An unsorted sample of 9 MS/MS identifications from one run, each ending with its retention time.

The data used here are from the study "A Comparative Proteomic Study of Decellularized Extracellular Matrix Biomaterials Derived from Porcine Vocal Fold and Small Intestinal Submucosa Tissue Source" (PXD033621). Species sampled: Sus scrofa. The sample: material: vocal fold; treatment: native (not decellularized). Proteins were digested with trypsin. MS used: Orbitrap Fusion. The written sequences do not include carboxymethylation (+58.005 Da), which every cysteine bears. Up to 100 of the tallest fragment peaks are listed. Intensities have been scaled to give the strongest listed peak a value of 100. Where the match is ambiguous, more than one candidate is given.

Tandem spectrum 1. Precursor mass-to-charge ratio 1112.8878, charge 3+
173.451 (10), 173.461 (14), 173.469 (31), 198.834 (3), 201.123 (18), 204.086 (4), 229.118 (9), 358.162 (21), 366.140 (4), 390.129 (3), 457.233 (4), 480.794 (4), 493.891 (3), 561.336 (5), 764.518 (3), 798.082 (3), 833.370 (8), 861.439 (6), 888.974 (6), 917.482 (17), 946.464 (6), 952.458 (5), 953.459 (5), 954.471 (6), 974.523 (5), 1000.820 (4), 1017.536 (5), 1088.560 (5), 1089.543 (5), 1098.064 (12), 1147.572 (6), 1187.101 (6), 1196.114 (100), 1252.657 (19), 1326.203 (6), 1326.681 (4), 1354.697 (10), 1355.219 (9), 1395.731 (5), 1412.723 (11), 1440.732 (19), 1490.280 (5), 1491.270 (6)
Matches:
1) DIEVGDGFLPVCSLGPGQVGHLNLGQDVSSLR: 0.99
Assignments: 201.123 is a(2); 229.118 is b(2); 358.162 is b(3); 457.233 is b(4); 561.336 is y(5); 833.370 is b(8); 861.439 is y(8); 888.974 is y(17)++; 917.482 is y(18)++; 946.464 is b(9); 974.523 is y(9); 1017.536 is y(20)++; 1088.560 is y(10); 1089.543 is y(21)-NH3++; 1098.064 is y(21)++; 1147.572 is y(22)++; 1187.101 is y(23)-H2O++; 1196.114 is y(23)++; 1252.657 is y(24)++; 1326.203 is y(25)++; 1354.697 is y(26)++; 1395.731 is y(13); 1440.732 is y(28)++; 1490.280 is y(29)++
RT: 125.5 min

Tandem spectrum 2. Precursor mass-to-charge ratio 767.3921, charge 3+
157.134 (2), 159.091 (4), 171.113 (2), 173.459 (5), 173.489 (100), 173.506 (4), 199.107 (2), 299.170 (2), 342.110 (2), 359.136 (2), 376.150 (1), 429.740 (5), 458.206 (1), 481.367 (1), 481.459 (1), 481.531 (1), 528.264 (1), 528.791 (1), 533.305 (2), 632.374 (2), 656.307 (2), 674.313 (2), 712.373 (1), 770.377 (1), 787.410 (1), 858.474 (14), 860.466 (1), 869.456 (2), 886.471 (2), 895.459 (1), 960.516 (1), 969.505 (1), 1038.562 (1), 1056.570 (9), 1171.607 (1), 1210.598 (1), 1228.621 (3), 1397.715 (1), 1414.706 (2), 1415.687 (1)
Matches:
1) ALNLTCIVWGDPTPEVSWLK: 0.99
Assignments: 157.134 is a(2); 159.091 is imm. W; 299.170 is b(3); 359.136 is WGD internal; 429.740 is y(7)++; 458.206 is VWGD internal; 528.791 is y(9)++; 533.305 is y(4); 632.374 is y(5); 656.307 is b(6)-H2O; 674.313 is b(6); 770.377 is b(7)-NH3; 787.410 is b(7); 858.474 is y(7); 869.456 is b(8)-NH3; 886.471 is b(8); 1038.562 is y(9)-H2O; 1056.570 is y(9); 1171.607 is y(10); 1210.598 is y(11)-H2O; 1228.621 is y(11); 1414.706 is y(12)
RT: 140.3 min

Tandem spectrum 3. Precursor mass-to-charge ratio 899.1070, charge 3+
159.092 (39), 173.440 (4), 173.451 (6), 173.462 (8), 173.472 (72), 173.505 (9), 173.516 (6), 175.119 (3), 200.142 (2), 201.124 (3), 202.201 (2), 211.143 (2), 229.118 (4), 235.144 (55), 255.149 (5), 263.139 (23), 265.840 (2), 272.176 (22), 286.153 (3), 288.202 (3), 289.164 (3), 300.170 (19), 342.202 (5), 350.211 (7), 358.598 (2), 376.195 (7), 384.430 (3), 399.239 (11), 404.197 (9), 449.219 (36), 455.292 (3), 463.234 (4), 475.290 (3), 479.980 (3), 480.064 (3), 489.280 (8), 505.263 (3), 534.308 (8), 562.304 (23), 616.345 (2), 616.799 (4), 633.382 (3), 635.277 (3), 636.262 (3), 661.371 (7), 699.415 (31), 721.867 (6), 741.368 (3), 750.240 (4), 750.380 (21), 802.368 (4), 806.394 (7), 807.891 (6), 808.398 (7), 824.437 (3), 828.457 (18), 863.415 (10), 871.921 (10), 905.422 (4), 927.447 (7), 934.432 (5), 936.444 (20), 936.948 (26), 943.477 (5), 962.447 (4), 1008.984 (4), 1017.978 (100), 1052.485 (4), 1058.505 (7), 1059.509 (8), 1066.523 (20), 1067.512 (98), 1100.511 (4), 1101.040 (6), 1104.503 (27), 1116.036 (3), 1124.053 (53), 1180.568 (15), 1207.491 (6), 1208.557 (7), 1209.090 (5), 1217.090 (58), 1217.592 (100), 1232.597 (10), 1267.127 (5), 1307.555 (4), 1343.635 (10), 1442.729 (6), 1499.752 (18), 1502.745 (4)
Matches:
1) YVWLVYEQDGPLKCDEPILSNR: 0.99
Assignments: 159.092 is imm. W; 175.119 is y(1); 201.124 is LS internal; 211.143 is PL internal; 235.144 is a(2); 263.139 is b(2); 272.176 is WL-CO internal; 286.153 is VW internal; 289.164 is y(2); 300.170 is WL internal; 350.211 is y(6)++; 376.195 is y(3); 399.239 is VWL internal; 449.219 is b(3); 489.280 is y(4); 505.263 is LVYE internal; 534.308 is a(4); 562.304 is b(4); 616.799 is y(10)++; 661.371 is b(5); 699.415 is y(6); 721.867 is y(12)++; 741.368 is y(13)-H2O++; 750.380 is y(13)++; 807.891 is y(14)++; 808.398 is y(14)++ M+1; 824.437 is b(6); 828.457 is y(7); 863.415 is y(15)-NH3++; 871.921 is y(15)++; 927.447 is y(16)-H2O++; 934.432 is b(15)++; 936.444 is y(16)++; 936.948 is y(16)++ M+1; 943.477 is y(8); 1017.978 is y(17)++; 1058.505 is y(18)-H2O++; 1067.512 is y(18)++; 1104.503 is y(9); 1124.053 is y(19)++; 1217.090 is y(20)++; 1217.592 is y(20)++ M+1; 1232.597 is y(10); 1442.729 is y(12); 1499.752 is y(13)
Further peaks fit a co-eluting peptide: VELLYNPAFCSLATAK, charge 2, m/z 899.46; its peaks: 229.118 is b(2); 342.202 is b(3); 1066.523 is y(10); 1180.568 is y(11); 1343.635 is y(12)
RT: 105.9 min

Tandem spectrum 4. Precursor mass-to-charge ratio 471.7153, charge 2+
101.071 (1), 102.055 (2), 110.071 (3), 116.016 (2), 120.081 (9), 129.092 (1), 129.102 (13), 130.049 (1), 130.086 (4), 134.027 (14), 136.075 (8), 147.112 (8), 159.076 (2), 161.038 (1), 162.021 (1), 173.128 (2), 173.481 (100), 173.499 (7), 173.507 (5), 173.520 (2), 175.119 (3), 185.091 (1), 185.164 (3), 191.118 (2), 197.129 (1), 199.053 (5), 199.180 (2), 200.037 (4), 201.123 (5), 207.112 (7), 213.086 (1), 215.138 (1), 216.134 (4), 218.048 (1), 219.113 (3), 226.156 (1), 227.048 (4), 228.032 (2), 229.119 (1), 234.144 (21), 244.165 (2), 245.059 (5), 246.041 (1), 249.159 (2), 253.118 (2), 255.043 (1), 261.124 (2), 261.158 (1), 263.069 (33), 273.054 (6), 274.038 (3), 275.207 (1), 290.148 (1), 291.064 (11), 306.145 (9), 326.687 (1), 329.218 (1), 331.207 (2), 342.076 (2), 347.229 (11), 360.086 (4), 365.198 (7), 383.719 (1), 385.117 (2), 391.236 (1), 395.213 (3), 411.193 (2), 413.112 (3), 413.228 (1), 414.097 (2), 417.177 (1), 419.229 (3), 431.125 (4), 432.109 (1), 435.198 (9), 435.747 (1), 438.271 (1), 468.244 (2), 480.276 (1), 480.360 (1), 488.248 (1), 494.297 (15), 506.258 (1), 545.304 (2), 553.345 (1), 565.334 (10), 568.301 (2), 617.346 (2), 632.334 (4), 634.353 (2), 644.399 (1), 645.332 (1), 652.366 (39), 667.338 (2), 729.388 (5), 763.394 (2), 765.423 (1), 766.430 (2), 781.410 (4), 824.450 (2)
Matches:
1) CESAFLSK: 0.99
Assignments: 102.055 is imm. E; 120.081 is imm. F; 129.102 is y(1)-H2O; 130.086 is y(1)-NH3; 134.027 is a(1); 147.112 is y(1); 159.076 is SA internal; 173.128 is LS-CO internal; 191.118 is AF-CO internal; 201.123 is LS internal; 216.134 is y(2)-H2O; 219.113 is AF internal; 234.144 is y(2); 261.158 is FL internal; 263.069 is a(2); 273.054 is b(2)-H2O; 291.064 is b(2); 306.145 is SAF internal; 326.687 is y(6)++; 329.218 is y(3)-H2O; 347.229 is y(3); 360.086 is b(3)-H2O; 419.229 is SAFL internal; 431.125 is b(4)-H2O; 494.297 is y(4); 565.334 is y(5); 634.353 is y(6)-H2O; 652.366 is y(6); 763.394 is y(7)-H2O; 781.410 is y(7)
RT: 37.5 min

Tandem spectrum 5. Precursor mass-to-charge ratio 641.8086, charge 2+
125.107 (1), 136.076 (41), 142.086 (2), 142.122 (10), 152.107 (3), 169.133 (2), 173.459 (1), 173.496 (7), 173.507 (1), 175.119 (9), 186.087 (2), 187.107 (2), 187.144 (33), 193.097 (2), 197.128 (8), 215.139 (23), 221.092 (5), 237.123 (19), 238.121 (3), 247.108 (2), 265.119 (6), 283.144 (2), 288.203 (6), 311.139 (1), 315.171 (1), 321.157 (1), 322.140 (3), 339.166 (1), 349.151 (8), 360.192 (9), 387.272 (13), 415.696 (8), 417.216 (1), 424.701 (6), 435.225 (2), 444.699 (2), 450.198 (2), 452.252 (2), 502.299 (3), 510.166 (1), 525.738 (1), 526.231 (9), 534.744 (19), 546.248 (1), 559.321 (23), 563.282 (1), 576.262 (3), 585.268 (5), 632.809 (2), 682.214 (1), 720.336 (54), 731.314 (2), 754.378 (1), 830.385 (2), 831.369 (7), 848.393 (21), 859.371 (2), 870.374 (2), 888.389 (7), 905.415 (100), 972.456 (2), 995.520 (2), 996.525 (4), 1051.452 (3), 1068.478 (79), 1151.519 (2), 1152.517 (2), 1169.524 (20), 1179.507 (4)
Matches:
1) ITYGQCGDVLR: 0.99
Assignments: 136.076 is imm. Y; 175.119 is y(1); 186.087 is GQ internal; 187.144 is a(2); 193.097 is YG-CO internal; 197.128 is b(2)-H2O; 215.139 is b(2); 221.092 is YG internal; 237.123 is TY-CO internal; 247.108 is TY-H2O internal; 265.119 is TY internal; 288.203 is y(2); 322.140 is TYG internal; 349.151 is YGQ internal; 360.192 is b(3)-H2O; 387.272 is y(3); 415.696 is y(7)-H2O++; 417.216 is b(4)-H2O; 424.701 is y(7)++; 435.225 is b(4); 444.699 is y(8)-NH3++; 450.198 is TYGQ internal; 502.299 is y(4); 510.166 is YGQC internal; 525.738 is y(9)-H2O++; 526.231 is y(9)-NH3++; 534.744 is y(9)++; 559.321 is y(5); 563.282 is b(5); 576.262 is y(10)-H2O++; 585.268 is y(10)++; 632.809 is parent-H2O++; 720.336 is y(6); 830.385 is y(7)-H2O; 831.369 is y(7)-NH3; 848.393 is y(7); 888.389 is y(8)-NH3; 905.415 is y(8); 1051.452 is y(9)-NH3; 1068.478 is y(9); 1151.519 is y(10)-H2O; 1152.517 is y(10)-H2O M+1; 1169.524 is y(10)
RT: 50.0 min

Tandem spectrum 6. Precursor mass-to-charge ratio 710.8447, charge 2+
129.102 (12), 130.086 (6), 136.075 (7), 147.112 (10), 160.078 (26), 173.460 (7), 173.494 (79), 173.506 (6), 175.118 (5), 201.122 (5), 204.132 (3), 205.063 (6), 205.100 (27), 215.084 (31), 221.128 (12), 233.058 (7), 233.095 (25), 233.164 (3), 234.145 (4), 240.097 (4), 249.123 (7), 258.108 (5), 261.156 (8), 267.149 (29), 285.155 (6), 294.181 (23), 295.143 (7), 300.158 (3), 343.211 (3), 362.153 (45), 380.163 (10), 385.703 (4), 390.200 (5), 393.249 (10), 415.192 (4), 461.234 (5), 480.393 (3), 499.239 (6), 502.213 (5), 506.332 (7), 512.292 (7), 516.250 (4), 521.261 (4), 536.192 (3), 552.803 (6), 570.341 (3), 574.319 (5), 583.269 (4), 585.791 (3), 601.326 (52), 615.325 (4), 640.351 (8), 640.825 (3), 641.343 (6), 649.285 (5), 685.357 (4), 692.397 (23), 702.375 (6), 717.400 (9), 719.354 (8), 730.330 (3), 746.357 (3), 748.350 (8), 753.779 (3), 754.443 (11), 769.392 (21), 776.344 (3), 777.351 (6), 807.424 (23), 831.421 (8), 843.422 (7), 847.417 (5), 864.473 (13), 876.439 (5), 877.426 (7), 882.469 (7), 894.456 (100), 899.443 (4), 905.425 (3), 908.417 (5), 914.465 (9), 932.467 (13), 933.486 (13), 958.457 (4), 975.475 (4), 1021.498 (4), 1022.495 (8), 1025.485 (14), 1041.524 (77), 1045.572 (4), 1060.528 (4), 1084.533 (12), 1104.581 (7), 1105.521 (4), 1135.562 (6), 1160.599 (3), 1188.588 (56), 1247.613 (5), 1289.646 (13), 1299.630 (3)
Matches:
1) MTFFSDGELVFK: 0.99
Assignments: 129.102 is y(1)-H2O; 130.086 is y(1)-NH3; 147.112 is y(1); 205.100 is a(2); 215.084 is b(2)-H2O; 221.128 is TF-CO internal; 233.095 is b(2); 249.123 is TF internal; 267.149 is FF-CO internal; 294.181 is y(2); 295.143 is FF internal; 362.153 is b(3)-H2O; 380.163 is b(3); 393.249 is y(3); 506.332 is y(4); 521.261 is y(9)++; 585.791 is y(10)-H2O++; 692.397 is y(6); 807.424 is y(7); 876.439 is y(8)-H2O; 877.426 is y(8)-NH3; 894.456 is y(8); 1041.524 is y(9); 1188.588 is y(10); 1289.646 is y(11)
RT: 107.5 min

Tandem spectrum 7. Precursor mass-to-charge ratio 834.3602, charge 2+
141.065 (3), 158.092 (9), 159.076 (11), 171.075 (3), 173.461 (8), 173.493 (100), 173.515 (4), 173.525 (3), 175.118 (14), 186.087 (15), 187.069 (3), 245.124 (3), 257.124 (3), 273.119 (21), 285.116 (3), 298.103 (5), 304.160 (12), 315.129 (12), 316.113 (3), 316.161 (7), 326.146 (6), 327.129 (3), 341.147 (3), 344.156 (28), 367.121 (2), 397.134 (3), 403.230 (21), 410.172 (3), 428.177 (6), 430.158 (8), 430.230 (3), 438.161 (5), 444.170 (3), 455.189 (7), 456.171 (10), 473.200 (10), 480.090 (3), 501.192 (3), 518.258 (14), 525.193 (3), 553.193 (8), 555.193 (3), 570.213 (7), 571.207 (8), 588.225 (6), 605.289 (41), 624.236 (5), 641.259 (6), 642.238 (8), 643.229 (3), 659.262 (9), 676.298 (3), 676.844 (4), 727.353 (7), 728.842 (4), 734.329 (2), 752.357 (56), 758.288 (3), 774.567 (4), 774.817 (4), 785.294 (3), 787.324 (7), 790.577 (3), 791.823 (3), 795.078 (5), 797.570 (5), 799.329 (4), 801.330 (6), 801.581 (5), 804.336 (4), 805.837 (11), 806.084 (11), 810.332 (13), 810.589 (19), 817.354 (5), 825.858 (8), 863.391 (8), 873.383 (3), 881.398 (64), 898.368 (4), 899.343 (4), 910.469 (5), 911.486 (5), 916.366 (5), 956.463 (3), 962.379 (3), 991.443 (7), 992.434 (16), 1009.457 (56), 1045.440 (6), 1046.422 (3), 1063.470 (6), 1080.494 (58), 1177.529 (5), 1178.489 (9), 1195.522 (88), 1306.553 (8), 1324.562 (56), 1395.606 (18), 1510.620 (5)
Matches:
1) SANAEDAQEFSDVER: 0.99
Assignments: 141.065 is b(2)-H2O; 158.092 is y(1)-NH3; 159.076 is b(2); 175.118 is y(1); 186.087 is AN internal; 187.069 is DA internal; 245.124 is a(3); 257.124 is ANA internal; 273.119 is b(3); 298.103 is AED-H2O internal; 304.160 is y(2); 315.129 is NAE internal; 316.113 is AED internal; 316.161 is a(4); 326.146 is b(4)-H2O; 327.129 is b(4)-NH3; 344.156 is b(4); 403.230 is y(3); 430.158 is NAED internal; 444.170 is EDAQ internal; 455.189 is b(5)-H2O; 456.171 is b(5)-NH3; 473.200 is b(5); 518.258 is y(4); 570.213 is b(6)-H2O; 588.225 is b(6); 605.289 is y(5); 642.238 is b(7)-NH3; 659.262 is b(7); 752.357 is y(6); 787.324 is b(8); 863.391 is y(7)-H2O; 881.398 is y(7); 899.343 is b(9)-NH3; 916.366 is b(9); 991.443 is y(8)-H2O; 992.434 is y(8)-NH3; 1009.457 is y(8); 1063.470 is y(9)-NH3; 1080.494 is y(9); 1178.489 is y(10)-NH3; 1195.522 is y(10); 1306.553 is y(11)-H2O; 1324.562 is y(11); 1395.606 is y(12)
RT: 38.7 min

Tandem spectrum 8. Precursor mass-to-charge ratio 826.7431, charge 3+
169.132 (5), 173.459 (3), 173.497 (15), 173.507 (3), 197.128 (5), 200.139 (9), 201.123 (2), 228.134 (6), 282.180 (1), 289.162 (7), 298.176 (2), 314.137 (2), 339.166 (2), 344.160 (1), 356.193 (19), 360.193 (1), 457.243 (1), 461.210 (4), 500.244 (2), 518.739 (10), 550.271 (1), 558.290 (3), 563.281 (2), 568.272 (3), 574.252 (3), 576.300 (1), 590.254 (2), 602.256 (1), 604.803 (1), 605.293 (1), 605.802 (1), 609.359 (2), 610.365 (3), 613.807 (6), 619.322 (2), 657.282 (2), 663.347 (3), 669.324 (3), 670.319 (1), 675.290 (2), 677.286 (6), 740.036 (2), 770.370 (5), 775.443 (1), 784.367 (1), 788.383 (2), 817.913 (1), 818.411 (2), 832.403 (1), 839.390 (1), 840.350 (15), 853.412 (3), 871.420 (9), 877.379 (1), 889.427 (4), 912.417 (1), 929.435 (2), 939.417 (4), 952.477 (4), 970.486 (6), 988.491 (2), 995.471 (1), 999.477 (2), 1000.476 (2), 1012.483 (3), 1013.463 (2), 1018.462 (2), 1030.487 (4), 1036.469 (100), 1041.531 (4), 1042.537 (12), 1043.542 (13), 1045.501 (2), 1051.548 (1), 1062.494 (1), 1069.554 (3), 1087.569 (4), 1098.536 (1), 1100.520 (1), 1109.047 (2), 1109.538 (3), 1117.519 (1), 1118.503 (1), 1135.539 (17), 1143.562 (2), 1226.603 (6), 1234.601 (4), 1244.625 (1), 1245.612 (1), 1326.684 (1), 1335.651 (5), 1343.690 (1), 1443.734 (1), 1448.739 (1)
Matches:
1) NLQPDTPYTITVVPVYSEGDGGR: 0.99
Assignments: 169.132 is VP-CO internal; 197.128 is VP internal; 200.139 is a(2); 201.123 is TV internal; 228.134 is b(2); 289.162 is y(3); 314.137 is PDT internal; 339.166 is b(3)-NH3; 356.193 is b(3); 360.193 is PVY internal; 461.210 is y(5); 518.739 is y(10)++; 568.272 is b(5); 574.252 is PDTPY internal; 576.300 is PYTIT internal; 590.254 is y(6); 669.324 is b(6); 677.286 is y(7); 840.350 is y(8); 912.417 is b(8)-NH3; 929.435 is b(8); 939.417 is y(9); 1012.483 is b(9)-H2O; 1013.463 is b(9)-NH3; 1018.462 is y(10)-H2O; 1030.487 is b(9); 1036.469 is y(10); 1117.519 is y(11)-H2O; 1118.503 is y(11)-NH3; 1135.539 is y(11); 1143.562 is b(10); 1226.603 is b(11)-H2O; 1234.601 is y(12); 1244.625 is b(11); 1335.651 is y(13); 1343.690 is b(12); 1448.739 is y(14)
RT: 94.5 min

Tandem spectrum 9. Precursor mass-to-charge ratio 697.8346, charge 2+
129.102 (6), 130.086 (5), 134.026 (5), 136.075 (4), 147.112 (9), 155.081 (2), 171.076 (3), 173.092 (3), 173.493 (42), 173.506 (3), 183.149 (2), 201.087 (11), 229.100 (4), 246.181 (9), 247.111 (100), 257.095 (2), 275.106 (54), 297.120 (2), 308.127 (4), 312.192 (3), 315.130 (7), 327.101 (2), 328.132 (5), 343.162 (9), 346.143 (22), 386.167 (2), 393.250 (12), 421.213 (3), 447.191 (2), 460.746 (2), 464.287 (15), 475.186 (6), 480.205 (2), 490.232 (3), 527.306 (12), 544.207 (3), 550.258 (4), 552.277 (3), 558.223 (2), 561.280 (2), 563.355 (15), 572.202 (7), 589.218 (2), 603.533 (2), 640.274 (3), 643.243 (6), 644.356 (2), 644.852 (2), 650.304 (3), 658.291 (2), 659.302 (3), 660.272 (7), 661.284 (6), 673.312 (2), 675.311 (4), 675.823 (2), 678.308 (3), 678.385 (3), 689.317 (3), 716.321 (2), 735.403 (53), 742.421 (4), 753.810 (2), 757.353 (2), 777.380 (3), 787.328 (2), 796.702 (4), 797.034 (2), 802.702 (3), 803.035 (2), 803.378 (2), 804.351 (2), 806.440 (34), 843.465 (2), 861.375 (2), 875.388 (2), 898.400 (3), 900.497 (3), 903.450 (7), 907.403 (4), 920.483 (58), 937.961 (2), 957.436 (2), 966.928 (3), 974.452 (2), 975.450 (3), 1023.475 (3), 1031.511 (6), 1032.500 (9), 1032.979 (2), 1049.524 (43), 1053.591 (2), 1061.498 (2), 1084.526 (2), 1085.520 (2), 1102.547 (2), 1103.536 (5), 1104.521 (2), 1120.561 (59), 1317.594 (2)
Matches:
1) CLAENAGDVAFVK: 0.99
Assignments: 129.102 is y(1)-H2O; 130.086 is y(1)-NH3; 134.026 is a(1); 147.112 is y(1); 173.092 is AE-CO internal; 201.087 is AE internal; 246.181 is y(2); 247.111 is a(2); 257.095 is b(2)-H2O; 275.106 is b(2); 297.120 is AEN-H2O internal; 315.130 is AEN internal; 328.132 is b(3)-H2O; 343.162 is AGDV internal; 346.143 is b(3); 386.167 is AENA internal; 393.250 is y(3); 447.191 is a(4); 460.746 is y(9)++; 464.287 is y(4); 475.186 is b(4); 552.277 is y(11)-NH3++; 563.355 is y(5); 572.202 is b(5)-NH3; 643.243 is b(6)-NH3; 660.272 is b(6); 678.385 is y(6); 689.317 is parent-NH3++; 735.403 is y(7); 806.440 is y(8); 903.450 is y(9)-NH3; 920.483 is y(9); 1031.511 is y(10)-H2O; 1032.500 is y(10)-NH3; 1049.524 is y(10); 1102.547 is y(11)-H2O; 1103.536 is y(11)-NH3; 1120.561 is y(11)
RT: 66.5 min